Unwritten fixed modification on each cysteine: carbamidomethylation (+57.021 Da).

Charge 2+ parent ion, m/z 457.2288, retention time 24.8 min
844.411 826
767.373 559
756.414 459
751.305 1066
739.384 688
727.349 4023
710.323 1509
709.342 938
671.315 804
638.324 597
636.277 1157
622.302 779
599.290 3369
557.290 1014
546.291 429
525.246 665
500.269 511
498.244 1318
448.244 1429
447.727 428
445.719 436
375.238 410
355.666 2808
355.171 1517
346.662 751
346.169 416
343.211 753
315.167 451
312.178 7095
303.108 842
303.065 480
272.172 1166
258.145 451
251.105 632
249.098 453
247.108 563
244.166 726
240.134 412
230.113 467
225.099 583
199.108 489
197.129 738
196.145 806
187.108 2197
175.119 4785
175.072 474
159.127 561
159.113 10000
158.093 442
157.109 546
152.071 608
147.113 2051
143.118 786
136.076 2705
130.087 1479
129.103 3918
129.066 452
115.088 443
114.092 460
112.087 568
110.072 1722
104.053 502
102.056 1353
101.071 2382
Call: SVQTADHR (98%)
Precursor error: +1.9 ppm
Cleavages seen: 5 of 7
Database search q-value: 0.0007
Source protein: Fascin (FSCN1, Q16658)
Precursor neutral mass: 912.443 Da
Cleavage: one end was not made by the enzyme
Residues whose order the peaks leave open: S1-V2, A5-D6
Fragment ions: {"y1": 175.119, "y2": 312.178, "y4": 498.244, "y5": 599.290, "y6": 727.349, "b2": 187.108, "b3": 315.167, "y1-18": 157.109, "y1-17": 158.093, "y6-18": 709.342, "y6-17": 710.323, "y6-18(2+)": 355.171, "y6-17(2+)": 355.666, "a2": 159.113, "int. QT": 230.113, "imm Q": 101.071, "imm H": 110.072, "imm R-17": 112.087}

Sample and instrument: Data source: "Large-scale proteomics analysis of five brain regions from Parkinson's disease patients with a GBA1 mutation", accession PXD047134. Sampled organism(s): Homo sapiens. The sample was digested using trypsin. Recorded with HCD fragmentation (instrument: Q Exactive HF).